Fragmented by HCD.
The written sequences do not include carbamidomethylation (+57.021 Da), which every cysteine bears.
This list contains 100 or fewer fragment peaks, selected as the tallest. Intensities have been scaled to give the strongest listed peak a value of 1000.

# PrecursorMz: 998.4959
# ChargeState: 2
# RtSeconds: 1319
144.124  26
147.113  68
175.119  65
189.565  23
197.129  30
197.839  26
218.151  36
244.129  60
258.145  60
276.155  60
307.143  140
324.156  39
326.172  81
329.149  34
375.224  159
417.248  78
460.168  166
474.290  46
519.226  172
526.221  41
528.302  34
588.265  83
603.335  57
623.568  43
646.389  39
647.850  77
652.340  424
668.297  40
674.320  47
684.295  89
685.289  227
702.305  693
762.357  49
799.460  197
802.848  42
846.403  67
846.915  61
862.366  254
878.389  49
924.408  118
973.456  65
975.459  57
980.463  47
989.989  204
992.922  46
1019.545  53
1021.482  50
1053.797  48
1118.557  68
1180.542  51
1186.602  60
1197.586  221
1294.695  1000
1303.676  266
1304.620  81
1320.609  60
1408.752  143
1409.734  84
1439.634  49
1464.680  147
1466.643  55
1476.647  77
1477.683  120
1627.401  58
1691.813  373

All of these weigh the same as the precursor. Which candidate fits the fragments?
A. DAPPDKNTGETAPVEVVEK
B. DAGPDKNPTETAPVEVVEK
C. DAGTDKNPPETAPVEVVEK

C

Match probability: 99%
Fragment assignments: 1294.695 = y12; 702.305 = b7; 685.289 = b7-NH3; 989.989 = p-NH3++; 799.460 = y7; 460.168 = b5; 375.224 = y3; 1408.752 = y13; 684.295 = b7-H2O; 588.265 = b6; 326.172 = internal PVE; 647.850 = y12++; 147.113 = y1; 244.129 = internal DK; 258.145 = y2-H2O; 276.155 = y2; 603.335 = y5; 878.389 = b9-H2O; 474.290 = y4; 324.156 = internal PPE; 197.129 = internal PV